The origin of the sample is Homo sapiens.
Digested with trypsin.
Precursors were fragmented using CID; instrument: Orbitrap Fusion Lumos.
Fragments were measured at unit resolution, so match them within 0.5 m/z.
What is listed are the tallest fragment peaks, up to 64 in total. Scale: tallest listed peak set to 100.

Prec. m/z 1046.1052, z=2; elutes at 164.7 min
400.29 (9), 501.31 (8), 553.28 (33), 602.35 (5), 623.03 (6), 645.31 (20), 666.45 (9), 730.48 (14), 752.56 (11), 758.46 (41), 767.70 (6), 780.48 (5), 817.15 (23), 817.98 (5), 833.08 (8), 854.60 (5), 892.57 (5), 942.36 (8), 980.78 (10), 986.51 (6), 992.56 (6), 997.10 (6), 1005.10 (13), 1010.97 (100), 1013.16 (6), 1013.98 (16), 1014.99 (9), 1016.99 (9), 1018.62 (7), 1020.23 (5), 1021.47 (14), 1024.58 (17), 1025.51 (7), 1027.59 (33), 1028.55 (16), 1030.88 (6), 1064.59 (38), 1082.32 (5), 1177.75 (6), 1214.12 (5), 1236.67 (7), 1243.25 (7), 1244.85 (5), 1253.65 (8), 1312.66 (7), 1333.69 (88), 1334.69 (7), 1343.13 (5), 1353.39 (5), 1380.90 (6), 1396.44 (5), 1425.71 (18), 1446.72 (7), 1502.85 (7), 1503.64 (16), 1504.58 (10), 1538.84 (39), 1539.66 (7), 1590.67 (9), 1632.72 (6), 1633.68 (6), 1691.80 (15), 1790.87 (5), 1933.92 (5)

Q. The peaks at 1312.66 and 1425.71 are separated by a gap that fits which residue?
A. The difference is 113.05, which corresponds to leucine or isoleucine (L/I), residue mass 113.08.

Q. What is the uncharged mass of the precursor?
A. 2090.196 Da, found by subtracting 1.00728 from the m/z and multiplying the difference by 2.

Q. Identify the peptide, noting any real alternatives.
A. (tmt)-AVTSGLPGDTALLLPPSPR - confident, 99%

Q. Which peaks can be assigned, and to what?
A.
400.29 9 b2
501.31 8 b3
553.28 33 y5
602.35 5 n/a
623.03 6 n/a
645.31 20 b5
666.45 9 y6
730.48 14 a6
752.56 11 y15 2+
758.46 41 b6
767.70 6 n/a
780.48 5 n/a
817.15 23 n/a
817.98 5 n/a
833.08 8 n/a
854.60 5 n/a
892.57 5 y8
942.36 8 n/a
980.78 10 n/a
986.51 6 n/a
992.56 6 n/a
997.10 6 n/a
1005.10 13 n/a
1010.97 100 n/a
1013.16 6 n/a
1013.98 16 n/a
1014.99 9 n/a
1016.99 9 n/a
1018.62 7 n/a
1020.23 5 n/a
1021.47 14 n/a
1024.58 17 n/a
1025.51 7 n/a
1027.59 33 b9
1028.55 16 b9 13C
1030.88 6 n/a
1064.59 38 y10
1082.32 5 n/a
1177.75 6 n/a
1214.12 5 n/a
1236.67 7 y12
1243.25 7 n/a
1244.85 5 n/a
1253.65 8 n/a
1312.66 7 b12
1333.69 88 y13
1334.69 7 y13 13C
1343.13 5 n/a
1353.39 5 n/a
1380.90 6 n/a
1396.44 5 n/a
1425.71 18 b13
1446.72 7 y14
1502.85 7 n/a
1503.64 16 y15
1504.58 10 y15 13C
1538.84 39 b14
1539.66 7 b14 13C
1590.67 9 y16
1632.72 6 n/a
1633.68 6 n/a
1691.80 15 y17
1790.87 5 y18
1933.92 5 n/a

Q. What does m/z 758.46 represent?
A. That peak, m/z 758.46, is b6: the first 6 residues (AVTSGL), charge 1+.

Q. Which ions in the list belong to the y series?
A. y5, y6, y8, y10, y12, y13, y14, y15, y16, y17 and y18.